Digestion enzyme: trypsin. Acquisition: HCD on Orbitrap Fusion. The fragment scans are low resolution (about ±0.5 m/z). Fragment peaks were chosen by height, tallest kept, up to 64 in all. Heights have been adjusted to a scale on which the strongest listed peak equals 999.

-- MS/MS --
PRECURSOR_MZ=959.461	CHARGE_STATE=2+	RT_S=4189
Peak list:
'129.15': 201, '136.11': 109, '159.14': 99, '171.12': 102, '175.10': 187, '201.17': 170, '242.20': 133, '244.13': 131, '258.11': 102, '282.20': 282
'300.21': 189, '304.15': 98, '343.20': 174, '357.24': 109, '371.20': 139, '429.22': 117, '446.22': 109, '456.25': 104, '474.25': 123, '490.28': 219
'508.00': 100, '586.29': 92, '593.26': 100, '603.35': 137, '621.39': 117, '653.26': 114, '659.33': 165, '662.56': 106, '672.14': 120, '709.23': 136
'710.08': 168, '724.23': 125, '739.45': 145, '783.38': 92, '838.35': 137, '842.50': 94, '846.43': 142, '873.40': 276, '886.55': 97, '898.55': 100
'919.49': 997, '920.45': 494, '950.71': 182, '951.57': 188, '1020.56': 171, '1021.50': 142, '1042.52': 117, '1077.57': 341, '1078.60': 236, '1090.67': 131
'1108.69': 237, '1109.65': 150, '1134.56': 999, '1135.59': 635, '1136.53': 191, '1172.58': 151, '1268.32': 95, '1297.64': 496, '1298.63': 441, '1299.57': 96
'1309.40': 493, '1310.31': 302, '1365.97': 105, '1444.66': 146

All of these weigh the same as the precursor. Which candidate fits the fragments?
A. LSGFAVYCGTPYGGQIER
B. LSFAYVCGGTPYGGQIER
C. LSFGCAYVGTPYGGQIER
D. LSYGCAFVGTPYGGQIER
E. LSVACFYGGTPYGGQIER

E; LSVACFYGGTPYGGQIER. The number of matched b and y ions is 10 for A, 9 for B, 9 for C, 9 for D and 15 for E.

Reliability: very strong, 99%
Fragment ions:
imm. Y 136.11
y1 175.10
b2 201.17
b3-H2O 282.20
b3 300.21
y2 304.15
a4 343.20
b4 371.20
a5 446.22
b5-H2O 456.25
b5 474.25
a6 593.26
b6-H2O 603.35
b6 621.39
y6 659.33
b9 898.55
y8 919.49
y8 13C 920.45
precursor-H2O++ 950.71
y9 1020.56
y10 1077.57
y10 13C 1078.60
y11 1134.56
y11 13C 1135.59
y12 1297.64
y12 13C 1298.63
y13 1444.66